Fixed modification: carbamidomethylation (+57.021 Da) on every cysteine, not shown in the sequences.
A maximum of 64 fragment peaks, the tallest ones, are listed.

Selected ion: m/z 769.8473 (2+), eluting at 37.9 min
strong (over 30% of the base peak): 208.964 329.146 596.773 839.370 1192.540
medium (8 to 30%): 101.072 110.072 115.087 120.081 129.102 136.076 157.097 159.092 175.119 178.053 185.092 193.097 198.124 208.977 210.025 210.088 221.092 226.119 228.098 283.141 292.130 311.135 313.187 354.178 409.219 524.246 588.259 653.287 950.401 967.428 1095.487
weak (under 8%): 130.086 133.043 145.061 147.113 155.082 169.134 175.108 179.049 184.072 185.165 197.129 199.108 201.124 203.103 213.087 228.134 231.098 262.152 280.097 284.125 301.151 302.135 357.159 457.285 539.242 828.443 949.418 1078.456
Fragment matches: 101.072 Q immonium, 120.081 F immonium, 145.061 b2, 159.092 W immonium, 175.108 internal TT-CO, 175.119 y1, 185.092 internal TT-H2O, 198.124 internal PQ-CO, 199.108 internal TP, 203.103 internal TT, 226.119 internal PQ, 228.098 b3-H2O, 262.152 y2, 329.146 b4-H2O, 354.178 internal PQQ, 409.219 y3, 524.246 y4, 539.242 y8-H2O 2+, 588.259 y9-NH3 2+, 596.773 y9 2+, 653.287 y5, 839.370 y6, 949.418 y7-H2O, 950.401 y7-NH3, 967.428 y7, 1078.456 y8-NH3, 1095.487 y8, 1192.540 y9
Proposed sequence: GSTTPQQWEDFSR [high]
Mods: none | Molecular formula: C66H95N19O24 | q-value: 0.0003 | Precursor neutral mass: 1537.680 Da | Residues the ladder does not order: G1-S2

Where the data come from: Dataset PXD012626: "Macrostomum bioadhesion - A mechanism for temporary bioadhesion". Derived from Macrostomum lignano. Recorded for this sample: strain: DV1; material: tail tissue; extract: deglycosylated. Proteins were proteolysed with trypsin. How were the spectra acquired? On Q Exactive, using HCD.